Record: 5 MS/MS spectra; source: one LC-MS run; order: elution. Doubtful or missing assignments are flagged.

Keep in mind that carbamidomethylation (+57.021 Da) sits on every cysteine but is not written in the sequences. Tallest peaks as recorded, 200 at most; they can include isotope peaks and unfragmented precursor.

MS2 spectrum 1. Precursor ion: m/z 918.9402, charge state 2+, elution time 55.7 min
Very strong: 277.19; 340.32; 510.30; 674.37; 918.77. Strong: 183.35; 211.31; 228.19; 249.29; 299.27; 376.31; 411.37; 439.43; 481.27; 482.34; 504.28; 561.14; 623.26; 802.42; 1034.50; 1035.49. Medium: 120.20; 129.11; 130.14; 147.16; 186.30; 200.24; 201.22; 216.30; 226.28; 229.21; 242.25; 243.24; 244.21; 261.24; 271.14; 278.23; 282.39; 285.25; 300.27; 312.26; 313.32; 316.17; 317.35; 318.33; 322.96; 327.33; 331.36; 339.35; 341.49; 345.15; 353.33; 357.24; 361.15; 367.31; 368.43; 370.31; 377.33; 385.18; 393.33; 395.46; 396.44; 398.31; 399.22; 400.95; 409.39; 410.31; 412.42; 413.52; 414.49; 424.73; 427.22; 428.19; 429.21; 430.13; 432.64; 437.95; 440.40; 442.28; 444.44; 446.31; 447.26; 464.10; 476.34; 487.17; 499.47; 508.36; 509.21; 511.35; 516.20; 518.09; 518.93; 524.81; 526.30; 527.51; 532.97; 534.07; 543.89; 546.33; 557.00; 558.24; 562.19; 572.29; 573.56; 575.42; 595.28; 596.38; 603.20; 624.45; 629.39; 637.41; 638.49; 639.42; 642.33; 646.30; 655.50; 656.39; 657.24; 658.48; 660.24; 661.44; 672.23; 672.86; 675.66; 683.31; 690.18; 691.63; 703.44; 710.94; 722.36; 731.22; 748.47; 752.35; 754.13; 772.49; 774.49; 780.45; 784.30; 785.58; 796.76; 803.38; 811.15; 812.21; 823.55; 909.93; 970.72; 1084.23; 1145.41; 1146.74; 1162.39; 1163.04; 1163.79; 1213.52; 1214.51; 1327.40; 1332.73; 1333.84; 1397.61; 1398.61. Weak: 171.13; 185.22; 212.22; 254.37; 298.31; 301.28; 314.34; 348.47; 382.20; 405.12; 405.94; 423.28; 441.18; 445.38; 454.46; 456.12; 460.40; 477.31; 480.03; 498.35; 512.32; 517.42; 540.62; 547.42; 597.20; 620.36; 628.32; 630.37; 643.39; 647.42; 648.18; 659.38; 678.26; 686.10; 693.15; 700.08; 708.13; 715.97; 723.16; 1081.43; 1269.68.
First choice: FEVQGLQPNGEEM(ox)TLK selected as M+1
Confidence: 0.40
Lower-ranked matches: FEVQGLQPN(deam)GEEM(ox)TLK (confidence 0.40); FEVQGLQ(deam)PNGEEM(ox)TLK (confidence 0.05)
Ion assignments (first sequence): 129.11: y1-H2O | 147.16: y1 | 242.25: y2-H2O | 277.19: b2 | 361.15: y3 | 376.31: b3 | 377.33: b3+i | 476.34: a4 | 487.17: b4-NH3 | 504.28: b4 | 508.36: y4 | 561.14: b5 | 562.19: b5+i | 620.36: y5-NH3 | 637.41: y5 | 646.30: a6 | 656.39: b6-H2O | 674.37: b6 | 774.49: a7 | 780.45: y14²⁺ | 802.42: b7 | 803.38: b7+i | 823.55: y7 | 1034.50: y9 | 1035.49: y9+i | 1332.73: y12 | 1333.84: y12+i

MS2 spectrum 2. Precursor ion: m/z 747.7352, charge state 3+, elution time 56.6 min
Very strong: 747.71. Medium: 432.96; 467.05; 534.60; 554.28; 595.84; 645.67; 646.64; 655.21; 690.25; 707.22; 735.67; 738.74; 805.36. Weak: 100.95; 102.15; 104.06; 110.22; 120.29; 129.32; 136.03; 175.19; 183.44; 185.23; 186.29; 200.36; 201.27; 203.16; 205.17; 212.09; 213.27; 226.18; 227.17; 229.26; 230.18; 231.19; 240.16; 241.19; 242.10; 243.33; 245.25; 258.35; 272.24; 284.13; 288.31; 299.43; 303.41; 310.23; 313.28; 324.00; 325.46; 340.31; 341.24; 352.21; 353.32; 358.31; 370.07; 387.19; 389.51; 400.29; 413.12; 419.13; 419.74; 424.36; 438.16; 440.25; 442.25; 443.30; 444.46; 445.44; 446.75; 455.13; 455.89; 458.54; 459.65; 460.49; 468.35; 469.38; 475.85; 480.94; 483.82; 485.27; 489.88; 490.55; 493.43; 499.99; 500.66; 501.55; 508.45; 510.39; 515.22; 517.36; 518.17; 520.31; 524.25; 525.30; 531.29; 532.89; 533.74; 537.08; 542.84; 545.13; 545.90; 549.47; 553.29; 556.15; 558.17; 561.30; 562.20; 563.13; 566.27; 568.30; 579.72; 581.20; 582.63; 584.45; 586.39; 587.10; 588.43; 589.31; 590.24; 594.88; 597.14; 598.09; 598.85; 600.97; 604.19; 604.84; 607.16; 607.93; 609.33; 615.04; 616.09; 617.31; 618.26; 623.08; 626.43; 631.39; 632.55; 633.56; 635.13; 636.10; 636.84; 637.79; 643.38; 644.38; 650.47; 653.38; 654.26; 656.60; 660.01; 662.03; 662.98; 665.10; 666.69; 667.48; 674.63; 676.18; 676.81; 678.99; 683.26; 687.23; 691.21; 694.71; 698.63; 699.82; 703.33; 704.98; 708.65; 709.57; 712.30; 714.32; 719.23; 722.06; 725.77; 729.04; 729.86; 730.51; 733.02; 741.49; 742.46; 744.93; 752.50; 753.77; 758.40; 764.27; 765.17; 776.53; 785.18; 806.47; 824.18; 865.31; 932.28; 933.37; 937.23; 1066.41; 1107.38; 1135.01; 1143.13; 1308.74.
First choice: unidentified

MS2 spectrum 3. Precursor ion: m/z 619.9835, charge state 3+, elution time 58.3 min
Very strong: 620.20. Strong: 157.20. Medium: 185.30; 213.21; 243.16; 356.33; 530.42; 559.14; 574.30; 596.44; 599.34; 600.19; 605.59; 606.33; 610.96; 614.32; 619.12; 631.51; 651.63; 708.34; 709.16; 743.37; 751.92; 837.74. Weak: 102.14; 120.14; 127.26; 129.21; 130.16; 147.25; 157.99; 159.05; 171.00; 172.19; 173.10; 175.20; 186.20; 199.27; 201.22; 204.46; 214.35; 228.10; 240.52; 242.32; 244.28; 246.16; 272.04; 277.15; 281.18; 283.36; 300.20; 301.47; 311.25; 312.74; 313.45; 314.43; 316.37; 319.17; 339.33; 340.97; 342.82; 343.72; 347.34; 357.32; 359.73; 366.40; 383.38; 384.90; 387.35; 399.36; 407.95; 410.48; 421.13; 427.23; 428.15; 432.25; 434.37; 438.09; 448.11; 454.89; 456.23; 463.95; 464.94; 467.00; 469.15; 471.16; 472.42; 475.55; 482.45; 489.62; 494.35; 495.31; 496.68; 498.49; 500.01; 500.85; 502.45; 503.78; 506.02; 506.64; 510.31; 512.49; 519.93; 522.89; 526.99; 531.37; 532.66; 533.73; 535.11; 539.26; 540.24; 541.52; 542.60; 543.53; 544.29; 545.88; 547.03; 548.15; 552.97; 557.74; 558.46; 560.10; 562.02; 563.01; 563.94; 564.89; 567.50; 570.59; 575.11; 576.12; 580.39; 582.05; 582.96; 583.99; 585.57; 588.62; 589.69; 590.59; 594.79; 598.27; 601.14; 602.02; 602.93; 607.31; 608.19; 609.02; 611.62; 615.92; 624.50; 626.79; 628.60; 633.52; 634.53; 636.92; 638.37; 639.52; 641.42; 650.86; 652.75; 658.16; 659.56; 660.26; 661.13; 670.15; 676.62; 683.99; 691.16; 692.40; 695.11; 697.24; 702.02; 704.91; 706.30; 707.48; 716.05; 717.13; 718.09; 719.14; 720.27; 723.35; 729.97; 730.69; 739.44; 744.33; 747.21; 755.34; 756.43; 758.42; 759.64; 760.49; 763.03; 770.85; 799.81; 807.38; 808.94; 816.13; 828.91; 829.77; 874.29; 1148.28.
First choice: AIGNALK(carb)SWNETFHAR
Confidence: 0.80
Lower-ranked matches: something unlisted (confidence 0.20)
Ion assignments: 120.14: imm(F) | 157.20: a2 or y1-H2O | 175.20: y1 | 185.30: b2 | 242.32: b3 | 246.16: y2 | 356.33: b4 | 357.32: b4+i | 383.38: y3 | 530.42: y4 | 574.30: y9²⁺ | 631.51: y5 | 660.26: y10²⁺ | 751.92: y12²⁺ | 837.74: y14²⁺

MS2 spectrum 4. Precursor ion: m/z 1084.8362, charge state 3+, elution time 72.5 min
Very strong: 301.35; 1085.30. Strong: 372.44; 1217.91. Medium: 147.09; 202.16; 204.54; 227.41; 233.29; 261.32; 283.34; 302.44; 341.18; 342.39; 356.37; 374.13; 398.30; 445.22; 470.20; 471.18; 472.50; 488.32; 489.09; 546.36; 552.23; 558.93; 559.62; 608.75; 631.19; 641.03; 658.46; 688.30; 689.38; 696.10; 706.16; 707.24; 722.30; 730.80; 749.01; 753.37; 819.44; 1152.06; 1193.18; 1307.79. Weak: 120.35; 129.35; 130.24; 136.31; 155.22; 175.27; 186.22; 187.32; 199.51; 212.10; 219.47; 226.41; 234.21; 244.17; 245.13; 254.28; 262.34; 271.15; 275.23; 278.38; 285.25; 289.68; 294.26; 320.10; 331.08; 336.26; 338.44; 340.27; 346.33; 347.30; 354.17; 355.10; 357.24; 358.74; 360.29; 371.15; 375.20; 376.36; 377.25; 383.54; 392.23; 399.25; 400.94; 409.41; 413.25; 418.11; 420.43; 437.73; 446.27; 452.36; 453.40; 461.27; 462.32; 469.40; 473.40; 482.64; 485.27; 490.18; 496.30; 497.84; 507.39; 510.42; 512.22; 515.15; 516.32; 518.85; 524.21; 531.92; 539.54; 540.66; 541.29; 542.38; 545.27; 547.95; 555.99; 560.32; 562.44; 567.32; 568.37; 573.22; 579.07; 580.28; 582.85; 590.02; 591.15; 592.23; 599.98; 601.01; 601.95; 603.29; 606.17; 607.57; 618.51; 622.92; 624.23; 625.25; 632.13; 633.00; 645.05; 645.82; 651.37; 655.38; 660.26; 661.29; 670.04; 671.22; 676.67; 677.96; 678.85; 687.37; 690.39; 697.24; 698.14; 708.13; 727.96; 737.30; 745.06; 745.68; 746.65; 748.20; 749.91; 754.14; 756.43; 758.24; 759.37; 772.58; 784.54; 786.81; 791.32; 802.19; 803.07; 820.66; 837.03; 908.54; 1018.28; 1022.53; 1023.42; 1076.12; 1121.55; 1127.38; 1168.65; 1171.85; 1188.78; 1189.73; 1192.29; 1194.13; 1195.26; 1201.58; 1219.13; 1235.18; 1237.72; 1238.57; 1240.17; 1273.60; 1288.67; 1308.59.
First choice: NSSAQAFLGPENPEEPYLDGINYNCVAPGK selected as M+1
Confidence: 0.40
Lower-ranked matches: NSSAQAFLGPEN(deam)PEEPYLDGINYNCVAPGK (confidence 0.25); NSSAQAFLGPENPEEPYLDGIN(deam)YNCVAPGK (confidence 0.05); NSSAQAFLGPENPEEPYLDGINYN(deam)CVAPGK (confidence 0.05); something unlisted (confidence 0.25)
Ion assignments (first sequence): 202.16: b2 | 261.32: a3 | 301.35: y3 | 342.39: b4-H2O | 360.29: b4 | 372.44: y4 | 471.18: y5 or b5-NH3 | 488.32: b5 | 689.38: b7-NH3 | 690.39: b7-NH3+i | 706.16: b7 | 707.24: b7+i | 819.44: b8 | 908.54: y8 | 1022.53: y9

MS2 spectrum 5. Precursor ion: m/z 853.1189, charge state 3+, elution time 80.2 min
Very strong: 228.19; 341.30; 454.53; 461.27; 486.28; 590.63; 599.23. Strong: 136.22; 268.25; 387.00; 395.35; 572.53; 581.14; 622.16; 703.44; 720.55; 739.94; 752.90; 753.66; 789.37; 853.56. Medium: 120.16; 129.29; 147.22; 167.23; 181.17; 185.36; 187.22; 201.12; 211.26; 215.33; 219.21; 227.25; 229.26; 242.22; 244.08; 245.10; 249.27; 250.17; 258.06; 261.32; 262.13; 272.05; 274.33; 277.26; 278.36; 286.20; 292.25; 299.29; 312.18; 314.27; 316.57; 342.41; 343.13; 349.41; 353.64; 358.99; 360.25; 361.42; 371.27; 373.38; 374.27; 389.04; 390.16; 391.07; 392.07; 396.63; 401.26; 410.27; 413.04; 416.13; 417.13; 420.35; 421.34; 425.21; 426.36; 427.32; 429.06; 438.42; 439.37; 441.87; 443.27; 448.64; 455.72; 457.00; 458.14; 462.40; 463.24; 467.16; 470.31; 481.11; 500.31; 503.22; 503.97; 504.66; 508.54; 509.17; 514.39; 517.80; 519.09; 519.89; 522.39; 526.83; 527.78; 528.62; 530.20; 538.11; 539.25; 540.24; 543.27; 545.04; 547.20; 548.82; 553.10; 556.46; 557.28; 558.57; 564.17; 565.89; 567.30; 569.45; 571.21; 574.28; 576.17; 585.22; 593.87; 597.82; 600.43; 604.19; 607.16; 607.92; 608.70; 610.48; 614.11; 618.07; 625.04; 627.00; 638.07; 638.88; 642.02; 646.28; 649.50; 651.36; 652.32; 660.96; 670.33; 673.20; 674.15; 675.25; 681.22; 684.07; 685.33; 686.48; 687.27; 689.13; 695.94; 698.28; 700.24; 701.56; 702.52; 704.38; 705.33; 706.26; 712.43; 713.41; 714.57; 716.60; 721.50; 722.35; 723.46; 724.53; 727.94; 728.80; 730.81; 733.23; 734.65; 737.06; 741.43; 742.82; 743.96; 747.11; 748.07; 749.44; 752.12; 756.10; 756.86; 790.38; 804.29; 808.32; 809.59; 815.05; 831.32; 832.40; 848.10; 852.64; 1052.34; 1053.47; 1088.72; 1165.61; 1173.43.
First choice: VQILPECVLPSTMSAVQLESLNK selected as M+1
Confidence: 0.90
Calculated monoisotopic mass: 2555.3339 Da
Ion assignments: 147.22: y1 | 228.19: b2 | 341.30: b3 | 374.27: y3 | 443.27: y4-H2O | 454.53: b4 | 455.72: b4+i | 461.27: y4 | 462.40: y4+i | 545.04: y10²⁺ | 703.44: y6 | 752.90: y14²⁺ | 809.59: y15²⁺ | 1088.72: y10

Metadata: The sample was obtained from Mus musculus. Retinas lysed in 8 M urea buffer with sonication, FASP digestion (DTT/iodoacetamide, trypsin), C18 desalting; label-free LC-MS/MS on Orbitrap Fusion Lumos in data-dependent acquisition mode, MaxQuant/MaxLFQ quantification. The sample: material: retina; genotype: RhoP23H/WT heterozygous; health: retinitis pigmentosa model (autosomal dominant). Digestion of the proteins employed trypsin. The instrument was Orbitrap Fusion Lumos, and the fragmentation method was HCD. MS2 resolution: low (0.5 m/z tolerance).